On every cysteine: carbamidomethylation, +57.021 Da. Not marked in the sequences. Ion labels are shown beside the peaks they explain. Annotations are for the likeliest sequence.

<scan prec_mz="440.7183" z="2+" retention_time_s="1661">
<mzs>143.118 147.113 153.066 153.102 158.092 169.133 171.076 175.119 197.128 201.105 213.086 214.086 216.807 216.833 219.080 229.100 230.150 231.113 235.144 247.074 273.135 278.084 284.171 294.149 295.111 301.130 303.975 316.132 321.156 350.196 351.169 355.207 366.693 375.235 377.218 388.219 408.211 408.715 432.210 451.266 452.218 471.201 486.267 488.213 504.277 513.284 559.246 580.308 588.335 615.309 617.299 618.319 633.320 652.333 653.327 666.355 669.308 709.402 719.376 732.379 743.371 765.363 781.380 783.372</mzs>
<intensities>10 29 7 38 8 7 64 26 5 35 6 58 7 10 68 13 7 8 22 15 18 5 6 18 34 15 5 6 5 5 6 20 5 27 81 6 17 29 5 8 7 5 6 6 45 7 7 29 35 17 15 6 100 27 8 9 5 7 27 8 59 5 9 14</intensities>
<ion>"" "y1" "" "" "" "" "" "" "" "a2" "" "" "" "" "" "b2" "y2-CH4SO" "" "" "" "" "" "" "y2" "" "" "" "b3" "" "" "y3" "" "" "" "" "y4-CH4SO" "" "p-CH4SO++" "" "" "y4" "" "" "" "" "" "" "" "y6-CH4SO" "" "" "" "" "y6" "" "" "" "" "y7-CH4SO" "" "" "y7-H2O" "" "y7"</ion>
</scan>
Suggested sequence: PMSLTGM(+15.99)K - 90%
Modified residues: oxidation on M7
Molecular formula: C36H65N9O12S2
Error: +3.0 ppm
Bond coverage: 7 of 7
Protein match: Alpha-2-antiplasmin (SERPINF2, P28800)
Precursor neutral mass: 879.422 Da
Stretches of unproven order: none

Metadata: Sample origin: Bos taurus. The sample: material: testes parenchyma. The peptides come from proteins digested with trypsin. Peptides were fragmented with HCD and the spectra were recorded on Q Exactive.